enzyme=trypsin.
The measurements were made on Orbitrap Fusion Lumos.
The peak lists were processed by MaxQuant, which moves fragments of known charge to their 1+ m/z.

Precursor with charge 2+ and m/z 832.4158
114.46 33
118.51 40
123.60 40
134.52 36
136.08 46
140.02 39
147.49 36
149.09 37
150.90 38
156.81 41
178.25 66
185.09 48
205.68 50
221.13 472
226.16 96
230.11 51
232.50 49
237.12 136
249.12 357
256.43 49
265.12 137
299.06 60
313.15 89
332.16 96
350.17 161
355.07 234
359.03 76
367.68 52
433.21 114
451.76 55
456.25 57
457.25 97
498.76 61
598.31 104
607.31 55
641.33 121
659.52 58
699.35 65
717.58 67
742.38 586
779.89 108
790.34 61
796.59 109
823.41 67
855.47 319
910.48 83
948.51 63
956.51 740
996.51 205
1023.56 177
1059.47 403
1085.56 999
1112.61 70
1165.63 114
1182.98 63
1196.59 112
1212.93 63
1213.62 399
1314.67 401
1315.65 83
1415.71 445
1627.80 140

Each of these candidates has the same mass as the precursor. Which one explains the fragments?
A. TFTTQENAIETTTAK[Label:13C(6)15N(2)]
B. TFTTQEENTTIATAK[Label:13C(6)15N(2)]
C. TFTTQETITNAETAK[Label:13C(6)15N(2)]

Answer: C (TFTTQETITNAETAK[Label:13C(6)15N(2)]). Matched b and y ions by option: 9 for A, 9 for B and 13 for C.

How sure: very strong
Fragment assignments:
- 1085.56: y10
- 956.51: y9
- 742.38: y7
- 221.13: a2
- 1415.71: y13
- 1314.67: y12
- 1213.62: y11
- 249.12: b2
- 855.47: y8
- 350.17: b3
- 641.33: y6
- 433.21: b4-H2O
- 1196.59: y11-NH3
- 598.31: y11-H2O 2+
- 332.16: b3-H2O
- 226.16: y2
- 823.41: p-H2O 2+
- 699.35: y13-H2O 2+
- 456.25: y4
- 607.31: y11 2+
- 230.11: int. TQ